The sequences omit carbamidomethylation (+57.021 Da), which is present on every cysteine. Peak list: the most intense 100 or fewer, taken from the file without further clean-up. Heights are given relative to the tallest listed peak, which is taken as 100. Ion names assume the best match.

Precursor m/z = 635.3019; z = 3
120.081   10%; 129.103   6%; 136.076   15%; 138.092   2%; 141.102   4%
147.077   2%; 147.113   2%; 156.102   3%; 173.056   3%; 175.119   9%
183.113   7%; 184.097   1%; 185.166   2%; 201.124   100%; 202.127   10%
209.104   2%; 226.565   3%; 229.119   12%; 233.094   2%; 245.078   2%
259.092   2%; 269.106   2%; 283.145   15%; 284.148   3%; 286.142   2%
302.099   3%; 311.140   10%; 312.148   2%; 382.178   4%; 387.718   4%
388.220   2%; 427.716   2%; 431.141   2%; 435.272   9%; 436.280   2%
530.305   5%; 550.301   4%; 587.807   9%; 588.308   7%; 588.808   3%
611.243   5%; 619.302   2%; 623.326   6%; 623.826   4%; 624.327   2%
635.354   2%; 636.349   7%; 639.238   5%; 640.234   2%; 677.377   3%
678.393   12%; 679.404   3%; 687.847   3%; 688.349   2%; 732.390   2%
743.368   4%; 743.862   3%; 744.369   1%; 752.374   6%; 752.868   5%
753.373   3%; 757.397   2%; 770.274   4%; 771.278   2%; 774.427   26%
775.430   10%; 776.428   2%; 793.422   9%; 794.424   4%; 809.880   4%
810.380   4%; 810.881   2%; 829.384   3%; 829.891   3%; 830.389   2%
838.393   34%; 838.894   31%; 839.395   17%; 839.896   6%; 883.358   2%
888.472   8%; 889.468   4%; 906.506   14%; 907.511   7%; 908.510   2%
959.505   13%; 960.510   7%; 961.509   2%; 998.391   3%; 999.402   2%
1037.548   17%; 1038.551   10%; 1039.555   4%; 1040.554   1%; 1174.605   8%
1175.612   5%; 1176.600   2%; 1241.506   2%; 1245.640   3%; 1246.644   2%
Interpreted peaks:
a2+ 201.124
y14++ 838.393
y14++ M+1 838.894
y14++ M+2 839.395
y8+ 1037.548
y7+ 906.506
y5+ 678.393
b2+ 229.119
immonium F 120.081
y8+ M+1 1038.551
a2+ M+1 202.127
y1+ 175.119
y9++ 587.807
y6+ 793.422
y3+ 435.272
y9+ 1174.605
y7+ M+1 907.511
y9++ M+1 588.308
y12++ 752.374
y14++ M+3 839.896
y10++ 623.326
y9+ M+1 1175.612
y10++ M+1 623.826
y13++ 809.880
y4+ 550.301
y8+ M+2 1039.555
y12-H2O++ 743.368
y13++ M+1 810.380
y6+ M+1 794.424
int(GD) 173.056
b9+ 998.391
y9++ M+2 588.808
y10+ 1245.640
y14-H2O++ 829.384
int(GDE) 302.099
y11++ 687.847
y14-H2O++ M+1 829.891
y11++ M+1 688.349
int(AH) 209.104
y3+ M+1 436.280
y13++ M+2 810.881
y10++ M+2 624.327
y10+ M+1 1246.644
y14-H2O++ M+2 830.389
b3+ 286.142
y7+ M+2 908.510
b9+ M+1 999.402
int(HM) 269.106
int(EE) 259.092
int(DE) 245.078
int(GDEE) 431.141
y8+ M+3 1040.554
Likeliest peptide: DLGDEEAHMLDKDFIR
Match probability: 0.99
Mods: none
Chemical formula: C81H126N22O29S
Monoisotopic mass: 1902.8782 Da
Explained intensity: 66%
Neutral mass: 1902.884 Da
Order not fixed by the main ion series: D1-L2, F14-I15

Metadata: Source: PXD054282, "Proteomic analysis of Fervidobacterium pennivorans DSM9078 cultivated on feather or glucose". The sample was sourced from Fervidobacterium pennivorans DSM 9078. Conditions of this sample: strain: DSM 9078; genome: CP003260. The protease here was trypsin. Acquisition was done on Orbitrap Exploris 480.